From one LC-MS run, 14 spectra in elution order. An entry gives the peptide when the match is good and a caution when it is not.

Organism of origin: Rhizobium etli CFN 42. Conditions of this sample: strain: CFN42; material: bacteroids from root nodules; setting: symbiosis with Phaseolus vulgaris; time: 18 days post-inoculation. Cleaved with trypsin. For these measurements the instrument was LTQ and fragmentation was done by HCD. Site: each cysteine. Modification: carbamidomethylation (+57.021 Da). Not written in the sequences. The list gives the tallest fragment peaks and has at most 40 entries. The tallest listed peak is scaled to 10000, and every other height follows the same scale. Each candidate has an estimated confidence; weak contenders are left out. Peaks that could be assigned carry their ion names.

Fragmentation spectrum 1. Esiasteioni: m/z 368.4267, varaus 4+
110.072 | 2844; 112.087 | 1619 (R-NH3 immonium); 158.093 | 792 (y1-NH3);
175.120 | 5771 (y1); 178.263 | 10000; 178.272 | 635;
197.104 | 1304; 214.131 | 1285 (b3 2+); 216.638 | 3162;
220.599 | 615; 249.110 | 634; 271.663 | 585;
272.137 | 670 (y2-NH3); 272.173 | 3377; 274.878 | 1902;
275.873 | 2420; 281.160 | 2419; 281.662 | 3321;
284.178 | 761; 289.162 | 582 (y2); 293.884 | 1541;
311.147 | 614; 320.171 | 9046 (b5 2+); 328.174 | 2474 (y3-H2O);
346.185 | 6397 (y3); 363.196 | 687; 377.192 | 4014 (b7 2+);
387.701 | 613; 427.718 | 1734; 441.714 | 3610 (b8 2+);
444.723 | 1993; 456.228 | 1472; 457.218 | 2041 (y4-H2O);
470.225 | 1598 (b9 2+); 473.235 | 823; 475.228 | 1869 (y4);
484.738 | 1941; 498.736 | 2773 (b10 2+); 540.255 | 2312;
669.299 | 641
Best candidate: NRRPN(deam)GGEGGEGNR, 0.80; or N(deam)RRPNGGEGGEGNR, 0.20
The fragments leave the site open.

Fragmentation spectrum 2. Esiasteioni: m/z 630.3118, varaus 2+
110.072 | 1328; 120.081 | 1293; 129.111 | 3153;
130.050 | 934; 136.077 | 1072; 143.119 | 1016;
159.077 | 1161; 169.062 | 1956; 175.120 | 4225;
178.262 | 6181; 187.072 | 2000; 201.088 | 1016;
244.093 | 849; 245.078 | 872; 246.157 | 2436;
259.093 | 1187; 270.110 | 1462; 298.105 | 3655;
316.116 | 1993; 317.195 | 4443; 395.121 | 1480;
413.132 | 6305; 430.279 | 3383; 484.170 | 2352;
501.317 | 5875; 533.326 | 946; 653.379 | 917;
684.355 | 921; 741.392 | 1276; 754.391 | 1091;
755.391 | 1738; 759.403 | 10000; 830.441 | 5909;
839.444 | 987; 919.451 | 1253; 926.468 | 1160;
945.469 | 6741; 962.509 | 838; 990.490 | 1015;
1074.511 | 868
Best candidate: no reliable match

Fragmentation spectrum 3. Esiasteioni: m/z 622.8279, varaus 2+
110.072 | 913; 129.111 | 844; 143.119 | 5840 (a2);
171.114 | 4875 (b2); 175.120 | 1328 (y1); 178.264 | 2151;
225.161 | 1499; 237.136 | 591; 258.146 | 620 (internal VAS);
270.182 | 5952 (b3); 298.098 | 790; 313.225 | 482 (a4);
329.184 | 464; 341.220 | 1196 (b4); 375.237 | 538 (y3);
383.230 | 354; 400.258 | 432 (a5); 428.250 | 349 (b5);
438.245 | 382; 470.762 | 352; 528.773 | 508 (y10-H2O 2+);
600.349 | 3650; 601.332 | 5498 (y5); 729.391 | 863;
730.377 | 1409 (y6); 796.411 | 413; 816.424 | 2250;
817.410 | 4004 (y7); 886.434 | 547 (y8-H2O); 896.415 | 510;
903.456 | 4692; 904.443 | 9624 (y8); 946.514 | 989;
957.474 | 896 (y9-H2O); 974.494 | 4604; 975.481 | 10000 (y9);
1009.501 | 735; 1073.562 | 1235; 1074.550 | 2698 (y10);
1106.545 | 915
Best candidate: GIVASSEPQ(deam)SLR, 0.95
Mods: deamidation on Q9
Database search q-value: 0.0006

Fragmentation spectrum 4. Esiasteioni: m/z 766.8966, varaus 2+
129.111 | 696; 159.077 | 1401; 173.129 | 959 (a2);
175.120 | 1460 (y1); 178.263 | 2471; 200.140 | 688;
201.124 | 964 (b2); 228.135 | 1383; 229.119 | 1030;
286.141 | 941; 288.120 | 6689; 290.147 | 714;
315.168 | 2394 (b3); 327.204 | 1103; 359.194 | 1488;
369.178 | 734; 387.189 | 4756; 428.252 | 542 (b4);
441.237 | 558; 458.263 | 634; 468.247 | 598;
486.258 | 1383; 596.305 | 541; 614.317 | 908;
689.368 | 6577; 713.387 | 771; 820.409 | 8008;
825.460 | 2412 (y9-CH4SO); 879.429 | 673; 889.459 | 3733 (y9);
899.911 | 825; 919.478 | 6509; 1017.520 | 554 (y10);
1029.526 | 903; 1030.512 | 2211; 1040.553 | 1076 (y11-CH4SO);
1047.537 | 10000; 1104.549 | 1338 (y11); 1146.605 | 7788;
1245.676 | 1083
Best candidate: SINLSQPAM(ox)SAAIGR isolated at M+1, 0.50; or SINLSQPAM(ox)SAAVAR isolated at M+1, 0.25
More than one peptide fits the precursor and some of the fragments.

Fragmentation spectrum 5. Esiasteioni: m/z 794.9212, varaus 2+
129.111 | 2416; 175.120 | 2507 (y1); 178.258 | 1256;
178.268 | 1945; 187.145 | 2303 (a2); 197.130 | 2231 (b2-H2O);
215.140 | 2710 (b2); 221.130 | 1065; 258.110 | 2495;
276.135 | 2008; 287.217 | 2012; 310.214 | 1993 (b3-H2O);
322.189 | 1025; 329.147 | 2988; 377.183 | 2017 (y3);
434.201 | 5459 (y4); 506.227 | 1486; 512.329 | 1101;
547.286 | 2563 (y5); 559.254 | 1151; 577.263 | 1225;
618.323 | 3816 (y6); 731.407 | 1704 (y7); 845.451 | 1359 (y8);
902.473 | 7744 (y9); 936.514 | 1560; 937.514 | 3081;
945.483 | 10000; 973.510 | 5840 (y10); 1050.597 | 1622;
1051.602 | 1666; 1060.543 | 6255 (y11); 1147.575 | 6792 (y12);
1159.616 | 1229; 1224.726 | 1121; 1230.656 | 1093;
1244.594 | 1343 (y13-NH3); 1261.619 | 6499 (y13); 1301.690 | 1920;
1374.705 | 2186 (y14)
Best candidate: ITLNSSAGNLAIGSDR, 0.99
Mods: none
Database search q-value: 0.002

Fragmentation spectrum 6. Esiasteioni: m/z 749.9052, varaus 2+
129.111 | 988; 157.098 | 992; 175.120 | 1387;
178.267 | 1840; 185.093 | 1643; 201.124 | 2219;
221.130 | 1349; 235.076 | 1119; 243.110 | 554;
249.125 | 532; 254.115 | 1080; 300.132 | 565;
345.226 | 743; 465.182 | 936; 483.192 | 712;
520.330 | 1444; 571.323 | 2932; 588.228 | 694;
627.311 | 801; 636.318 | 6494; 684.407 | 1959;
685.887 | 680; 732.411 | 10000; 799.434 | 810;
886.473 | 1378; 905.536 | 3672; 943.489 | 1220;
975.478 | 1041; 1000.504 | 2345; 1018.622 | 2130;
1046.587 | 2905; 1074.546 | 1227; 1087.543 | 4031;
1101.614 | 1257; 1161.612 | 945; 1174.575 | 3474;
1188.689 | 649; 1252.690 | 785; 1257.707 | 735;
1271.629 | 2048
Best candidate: no confident match

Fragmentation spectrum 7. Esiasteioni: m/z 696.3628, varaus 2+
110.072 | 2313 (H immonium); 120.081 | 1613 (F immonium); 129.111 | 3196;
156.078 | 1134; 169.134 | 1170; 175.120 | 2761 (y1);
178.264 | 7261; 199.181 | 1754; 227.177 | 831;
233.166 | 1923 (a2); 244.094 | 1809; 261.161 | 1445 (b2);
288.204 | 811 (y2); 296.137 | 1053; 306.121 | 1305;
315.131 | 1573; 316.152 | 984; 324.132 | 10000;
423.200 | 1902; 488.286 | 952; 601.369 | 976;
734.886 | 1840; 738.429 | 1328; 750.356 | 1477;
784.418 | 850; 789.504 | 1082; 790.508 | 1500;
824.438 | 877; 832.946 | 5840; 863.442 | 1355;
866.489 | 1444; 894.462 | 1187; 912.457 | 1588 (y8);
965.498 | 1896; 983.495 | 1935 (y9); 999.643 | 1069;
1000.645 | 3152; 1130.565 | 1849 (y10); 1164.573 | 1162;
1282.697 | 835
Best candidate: FLFATDDGHVIR isolated at M+1, 0.90
Mods: none
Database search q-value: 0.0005

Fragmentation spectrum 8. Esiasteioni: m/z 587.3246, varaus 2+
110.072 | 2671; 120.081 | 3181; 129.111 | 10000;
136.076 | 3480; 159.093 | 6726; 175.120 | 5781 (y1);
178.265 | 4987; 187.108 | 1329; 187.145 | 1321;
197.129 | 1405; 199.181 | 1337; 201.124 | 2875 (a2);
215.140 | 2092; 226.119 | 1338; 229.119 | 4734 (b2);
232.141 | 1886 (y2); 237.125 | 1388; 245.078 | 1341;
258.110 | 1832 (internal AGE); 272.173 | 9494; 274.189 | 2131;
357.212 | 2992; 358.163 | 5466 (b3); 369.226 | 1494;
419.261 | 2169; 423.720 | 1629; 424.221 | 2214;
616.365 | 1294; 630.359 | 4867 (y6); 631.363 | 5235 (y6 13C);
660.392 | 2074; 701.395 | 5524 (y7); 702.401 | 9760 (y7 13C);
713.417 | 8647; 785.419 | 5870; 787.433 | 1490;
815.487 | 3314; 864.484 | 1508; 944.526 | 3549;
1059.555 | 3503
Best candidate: IDEIAGEVLGR isolated at M+2, 0.98
Mods: none
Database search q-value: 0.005

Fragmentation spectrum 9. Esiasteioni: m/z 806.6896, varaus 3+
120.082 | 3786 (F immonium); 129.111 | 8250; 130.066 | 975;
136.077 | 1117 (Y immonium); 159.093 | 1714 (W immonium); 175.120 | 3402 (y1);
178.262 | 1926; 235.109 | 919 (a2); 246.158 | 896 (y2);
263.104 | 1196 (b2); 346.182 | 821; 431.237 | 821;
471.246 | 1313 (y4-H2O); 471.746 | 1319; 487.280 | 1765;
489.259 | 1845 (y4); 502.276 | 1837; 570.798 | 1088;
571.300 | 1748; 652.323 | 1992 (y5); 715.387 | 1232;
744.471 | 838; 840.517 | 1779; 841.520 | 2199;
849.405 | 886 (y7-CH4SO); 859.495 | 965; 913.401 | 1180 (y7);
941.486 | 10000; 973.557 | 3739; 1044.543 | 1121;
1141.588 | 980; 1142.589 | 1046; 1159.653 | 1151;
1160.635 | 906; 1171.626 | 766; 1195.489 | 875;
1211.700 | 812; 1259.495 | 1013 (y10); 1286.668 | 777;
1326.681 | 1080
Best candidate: FDGTITHWSIGCENM(ox)YGWAR isolated at M+1, 0.90
Mods: oxidation on M15
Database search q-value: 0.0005

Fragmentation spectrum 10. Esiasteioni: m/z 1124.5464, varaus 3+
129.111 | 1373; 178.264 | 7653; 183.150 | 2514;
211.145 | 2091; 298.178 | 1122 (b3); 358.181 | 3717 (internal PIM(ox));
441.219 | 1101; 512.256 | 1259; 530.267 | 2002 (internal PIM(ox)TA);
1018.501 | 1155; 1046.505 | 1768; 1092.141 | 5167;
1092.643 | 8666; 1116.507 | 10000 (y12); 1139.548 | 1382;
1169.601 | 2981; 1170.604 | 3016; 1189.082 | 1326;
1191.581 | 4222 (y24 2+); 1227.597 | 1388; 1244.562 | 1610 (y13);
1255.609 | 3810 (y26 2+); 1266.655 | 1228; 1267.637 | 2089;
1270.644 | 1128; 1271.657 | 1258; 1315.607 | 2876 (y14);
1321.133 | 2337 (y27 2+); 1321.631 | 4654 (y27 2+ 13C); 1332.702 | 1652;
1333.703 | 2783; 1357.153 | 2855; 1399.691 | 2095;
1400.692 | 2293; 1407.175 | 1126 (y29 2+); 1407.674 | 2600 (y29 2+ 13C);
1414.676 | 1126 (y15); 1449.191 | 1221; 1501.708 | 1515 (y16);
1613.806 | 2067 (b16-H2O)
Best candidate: SLPIM(ox)TAMGAPVIFDATHSVAQPGGQGESSGGQR isolated at M+1, 0.90
Mods: oxidation on M5
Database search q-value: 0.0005

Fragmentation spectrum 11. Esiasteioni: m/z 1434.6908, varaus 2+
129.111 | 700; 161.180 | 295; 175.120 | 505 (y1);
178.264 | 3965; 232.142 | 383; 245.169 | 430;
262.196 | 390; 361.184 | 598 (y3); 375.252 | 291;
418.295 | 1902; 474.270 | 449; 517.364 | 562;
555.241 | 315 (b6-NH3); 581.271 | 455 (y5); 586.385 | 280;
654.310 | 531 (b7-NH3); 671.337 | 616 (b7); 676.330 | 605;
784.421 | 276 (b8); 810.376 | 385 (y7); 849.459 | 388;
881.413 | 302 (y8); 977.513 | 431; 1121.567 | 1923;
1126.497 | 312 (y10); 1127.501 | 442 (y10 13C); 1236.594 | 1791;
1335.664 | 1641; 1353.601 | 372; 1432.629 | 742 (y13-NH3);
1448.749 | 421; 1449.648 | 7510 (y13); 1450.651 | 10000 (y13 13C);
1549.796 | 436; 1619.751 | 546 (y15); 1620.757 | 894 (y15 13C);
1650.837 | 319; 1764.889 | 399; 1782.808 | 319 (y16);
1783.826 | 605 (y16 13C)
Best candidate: AESVANVLSDVYGIPPENMATQGYGER isolated at M+1, 0.90
Mods: none
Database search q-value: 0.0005

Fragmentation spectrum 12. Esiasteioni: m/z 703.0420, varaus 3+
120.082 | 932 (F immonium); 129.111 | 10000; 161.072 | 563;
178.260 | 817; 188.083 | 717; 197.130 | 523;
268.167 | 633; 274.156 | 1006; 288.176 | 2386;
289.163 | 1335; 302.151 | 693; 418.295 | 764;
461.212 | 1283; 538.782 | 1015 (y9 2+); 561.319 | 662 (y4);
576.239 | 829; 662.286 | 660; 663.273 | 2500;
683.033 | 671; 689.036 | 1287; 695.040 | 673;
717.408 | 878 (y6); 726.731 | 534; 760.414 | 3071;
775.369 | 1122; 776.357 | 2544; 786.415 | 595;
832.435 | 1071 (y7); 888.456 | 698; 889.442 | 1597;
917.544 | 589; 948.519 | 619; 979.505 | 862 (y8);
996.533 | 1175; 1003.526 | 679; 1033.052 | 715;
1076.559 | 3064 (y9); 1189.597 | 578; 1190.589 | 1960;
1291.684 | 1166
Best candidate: VSSLESATALAPFDGVVWTR isolated at M+1, 0.90
Mods: none
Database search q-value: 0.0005

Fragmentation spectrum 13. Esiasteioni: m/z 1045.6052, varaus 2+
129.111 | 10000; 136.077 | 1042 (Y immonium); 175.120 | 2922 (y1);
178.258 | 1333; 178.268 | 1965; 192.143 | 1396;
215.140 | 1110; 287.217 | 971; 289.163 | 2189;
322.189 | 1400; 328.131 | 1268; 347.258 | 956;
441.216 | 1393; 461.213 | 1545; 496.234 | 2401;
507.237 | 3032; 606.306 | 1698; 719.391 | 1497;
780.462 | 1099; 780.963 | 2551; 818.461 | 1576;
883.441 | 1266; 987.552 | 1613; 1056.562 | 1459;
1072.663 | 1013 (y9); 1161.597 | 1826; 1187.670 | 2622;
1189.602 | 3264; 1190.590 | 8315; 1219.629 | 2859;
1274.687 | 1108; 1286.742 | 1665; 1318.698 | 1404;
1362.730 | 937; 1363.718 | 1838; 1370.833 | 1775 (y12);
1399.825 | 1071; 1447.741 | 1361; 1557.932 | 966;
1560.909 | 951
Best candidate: AANYLSVGQIYLLANPLLR isolated at M+1, 0.45; or LCLILGLSGVFLSGSLRER, 0.15
More than one peptide fits the precursor and some of the fragments.

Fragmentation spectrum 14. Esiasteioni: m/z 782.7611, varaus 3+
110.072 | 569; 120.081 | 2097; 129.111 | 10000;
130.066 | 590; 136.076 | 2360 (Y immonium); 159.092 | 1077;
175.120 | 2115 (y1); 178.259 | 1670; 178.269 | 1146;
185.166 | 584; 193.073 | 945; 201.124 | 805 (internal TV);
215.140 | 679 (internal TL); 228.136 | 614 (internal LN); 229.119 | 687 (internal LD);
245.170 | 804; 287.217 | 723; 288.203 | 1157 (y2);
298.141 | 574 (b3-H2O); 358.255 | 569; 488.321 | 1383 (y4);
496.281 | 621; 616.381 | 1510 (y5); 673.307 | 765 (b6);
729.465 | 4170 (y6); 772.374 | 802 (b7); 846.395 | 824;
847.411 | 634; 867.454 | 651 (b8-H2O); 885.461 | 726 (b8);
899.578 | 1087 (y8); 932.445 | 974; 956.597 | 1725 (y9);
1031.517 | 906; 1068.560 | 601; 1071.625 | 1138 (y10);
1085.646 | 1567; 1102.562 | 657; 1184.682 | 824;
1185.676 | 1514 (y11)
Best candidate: VDTLDEVIYLNN(deam)GGILQTVLR, 0.95
Mods: deamidation on N12
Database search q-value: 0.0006